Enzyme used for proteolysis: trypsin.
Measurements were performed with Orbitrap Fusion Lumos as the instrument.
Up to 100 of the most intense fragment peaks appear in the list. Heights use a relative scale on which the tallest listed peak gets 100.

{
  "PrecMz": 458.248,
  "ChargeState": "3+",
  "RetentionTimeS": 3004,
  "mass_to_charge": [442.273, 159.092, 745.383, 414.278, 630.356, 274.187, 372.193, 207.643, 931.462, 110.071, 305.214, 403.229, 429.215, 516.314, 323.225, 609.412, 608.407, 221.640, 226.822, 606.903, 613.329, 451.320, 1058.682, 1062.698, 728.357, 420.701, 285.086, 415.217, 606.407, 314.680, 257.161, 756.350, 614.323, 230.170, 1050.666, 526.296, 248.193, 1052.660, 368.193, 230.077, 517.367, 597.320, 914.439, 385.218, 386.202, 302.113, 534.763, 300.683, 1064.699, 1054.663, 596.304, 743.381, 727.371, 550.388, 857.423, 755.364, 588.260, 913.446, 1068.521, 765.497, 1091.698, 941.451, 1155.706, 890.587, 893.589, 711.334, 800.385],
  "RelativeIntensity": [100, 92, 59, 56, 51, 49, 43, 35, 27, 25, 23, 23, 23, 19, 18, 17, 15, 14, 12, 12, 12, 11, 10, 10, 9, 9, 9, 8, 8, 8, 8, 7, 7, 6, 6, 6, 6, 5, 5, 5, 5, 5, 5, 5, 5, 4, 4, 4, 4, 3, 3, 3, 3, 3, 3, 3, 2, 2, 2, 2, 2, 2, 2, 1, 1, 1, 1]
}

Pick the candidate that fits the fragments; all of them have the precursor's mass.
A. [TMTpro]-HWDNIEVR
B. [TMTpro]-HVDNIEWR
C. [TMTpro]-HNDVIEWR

Selected: A, [TMTpro]-HWDNIEVR. b and y ion matches: 13 for A, 3 for B and 3 for C.

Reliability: near certain, 99%
Matched peaks: {"274.19": "y2", "403.23": "y3", "516.31": "y4", "630.36": "y5", "745.38": "y6", "931.46": "y7", "442.27": "b1", "221.64": "b1²⁺", "314.68": "b2²⁺", "743.38": "b3", "372.19": "b3²⁺", "857.42": "b4", "429.22": "b4²⁺", "257.16": "y2-NH3", "385.22": "y3-H2O", "386.20": "y3-NH3", "613.33": "y5-NH3", "727.37": "y6-H2O", "728.36": "y6-NH3", "913.45": "y7-H2O", "914.44": "y7-NH3", "420.70": "b4-NH3²⁺", "414.28": "a1", "230.08": "DN internal", "302.11": "WD internal", "110.07": "H immonium", "159.09": "W immonium", "305.21": "cleaved tag"}